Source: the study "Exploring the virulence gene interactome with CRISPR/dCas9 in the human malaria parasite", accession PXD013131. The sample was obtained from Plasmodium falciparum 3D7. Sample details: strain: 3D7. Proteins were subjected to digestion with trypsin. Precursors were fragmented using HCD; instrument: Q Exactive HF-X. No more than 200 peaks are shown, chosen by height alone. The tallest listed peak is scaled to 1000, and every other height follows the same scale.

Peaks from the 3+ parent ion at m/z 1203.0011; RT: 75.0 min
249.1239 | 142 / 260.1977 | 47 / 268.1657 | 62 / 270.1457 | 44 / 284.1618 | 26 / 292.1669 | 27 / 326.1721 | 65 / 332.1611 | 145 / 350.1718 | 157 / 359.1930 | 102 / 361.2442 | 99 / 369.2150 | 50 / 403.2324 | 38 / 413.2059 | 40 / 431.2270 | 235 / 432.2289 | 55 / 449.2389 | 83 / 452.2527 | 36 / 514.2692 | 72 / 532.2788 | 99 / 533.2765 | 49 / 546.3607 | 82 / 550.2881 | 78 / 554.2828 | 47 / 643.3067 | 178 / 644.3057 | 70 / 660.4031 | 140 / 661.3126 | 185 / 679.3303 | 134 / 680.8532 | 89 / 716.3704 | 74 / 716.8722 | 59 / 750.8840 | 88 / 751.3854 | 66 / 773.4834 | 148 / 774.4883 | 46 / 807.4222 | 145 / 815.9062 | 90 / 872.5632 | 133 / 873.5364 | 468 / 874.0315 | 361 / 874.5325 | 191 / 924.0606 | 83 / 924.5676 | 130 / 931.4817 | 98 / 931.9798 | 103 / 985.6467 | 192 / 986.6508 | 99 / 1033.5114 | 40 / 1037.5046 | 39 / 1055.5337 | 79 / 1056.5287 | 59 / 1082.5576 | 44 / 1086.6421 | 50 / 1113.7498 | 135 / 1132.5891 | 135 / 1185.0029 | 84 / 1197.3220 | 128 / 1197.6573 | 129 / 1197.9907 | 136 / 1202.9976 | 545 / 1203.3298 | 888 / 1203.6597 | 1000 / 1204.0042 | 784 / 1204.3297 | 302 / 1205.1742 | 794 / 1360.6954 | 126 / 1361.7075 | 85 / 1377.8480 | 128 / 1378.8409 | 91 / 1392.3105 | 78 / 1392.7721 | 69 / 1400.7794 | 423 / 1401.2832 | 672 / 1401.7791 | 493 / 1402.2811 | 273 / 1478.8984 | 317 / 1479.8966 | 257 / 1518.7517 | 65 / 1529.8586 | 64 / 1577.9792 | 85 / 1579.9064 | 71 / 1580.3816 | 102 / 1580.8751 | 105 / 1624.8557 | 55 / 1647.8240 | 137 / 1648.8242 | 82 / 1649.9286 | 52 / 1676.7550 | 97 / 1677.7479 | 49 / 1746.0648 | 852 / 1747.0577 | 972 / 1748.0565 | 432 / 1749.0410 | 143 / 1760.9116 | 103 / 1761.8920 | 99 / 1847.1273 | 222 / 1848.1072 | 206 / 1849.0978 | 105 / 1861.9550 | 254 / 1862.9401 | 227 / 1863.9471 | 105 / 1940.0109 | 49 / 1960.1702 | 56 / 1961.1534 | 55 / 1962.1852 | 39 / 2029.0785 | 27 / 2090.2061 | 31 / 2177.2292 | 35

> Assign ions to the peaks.
| m/z | ion |
|---|---|
| 260.1977 | y2 +LK |
| 361.2442 | y3 +T |
| 546.3607 | y5 +GK |
| 660.4031 | y6 +N |
| 773.4834 | y7 +I |
| 872.5632 | y8 +V |
| 985.6467 | y9 +L |
| 1113.7498 | y10 +K |
| 1377.8480 | y12 +TY |
| 1478.8984 | y13 +T |
| 1577.9792 | y14 +V |
| 1746.0648 | y16 +PA |
| 873.5364 | y16++ |
| 1847.1273 | y17 +T |
| 924.0606 | y17++ |
| 1960.1702 | y18 +L |
| 1400.7794 | y26++ |
| 1579.9064 | y29++ +TEK |
| 249.1239 | b2 +TF |
| 350.1718 | b3 +T |
| 449.2389 | b4 +V |
| 550.2881 | b5 +T |
| 679.3303 | b6 +E |
| 807.4222 | b7 +K |
| 1033.5114 | b9 +PE |
| 1132.5891 | b10 +V |
| 1360.6954 | b12 +ID |
| 680.8532 | b12++ |
| 716.3704 | b13++ +A |
| 1518.7517 | b14 +S |
| 1647.8240 | b15 +E |
| 1760.9116 | b16 +L |
| 1861.9550 | b17 +T |
| 931.4817 | b17++ |
| 332.1611 | b3-H2O |
| 431.2270 | b4-H2O |
| 532.2788 | b5-H2O |
| 661.3126 | b6-H2O |
| 750.8840 | b14-H2O++ |
| 815.9062 | b15-NH3++ |
| 1197.3220 | p-NH3+++ |
| 1202.9976 | p+++ |
| 268.1657 | PAV internal |
| 270.1457 | TPA internal |
| 292.1669 | YK internal |
| 326.1721 | PEV internal |
| 359.1930 | TEK internal |
| 369.2150 | TPAV internal |
| 554.2828 | PEVID internal |
| 432.2289 | b4-H2O isotope |
| 716.8722 | b13++ isotope |
| 751.3854 | b14-H2O++ isotope |
| 774.4883 | y7 isotope |
| 874.0315 | y16++ isotope |
| 874.5325 | y16++ 2nd isotope |
| 924.5676 | y17++ isotope |
| 931.9798 | b17++ isotope |
| 986.6508 | y9 isotope |
| 1197.6573 | p-NH3+++ isotope |
| 1197.9907 | p-NH3+++ 2nd isotope |
| 1203.3298 | p+++ isotope |
| 1203.6597 | p+++ 2nd isotope |
| 1204.0042 | p+++ 3rd isotope |
| 1361.7075 | b12 isotope |
| 1378.8409 | y12 isotope |
| 1401.2832 | y26++ isotope |
| 1401.7791 | y26++ 2nd isotope |
| 1402.2811 | y26++ 3rd isotope |
| 1479.8966 | y13 isotope |
| 1648.8242 | b15 isotope |
| 1747.0577 | y16 isotope |
| 1748.0565 | y16 2nd isotope |

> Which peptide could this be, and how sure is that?
TFTVTEKPEVIDASELTPAVTTYKLVINGKTLK (99%)

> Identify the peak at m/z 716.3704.
m/z 716.3704 represents b13++, namely the first 13 residues (TFTVTEKPEVIDA), charge 2+.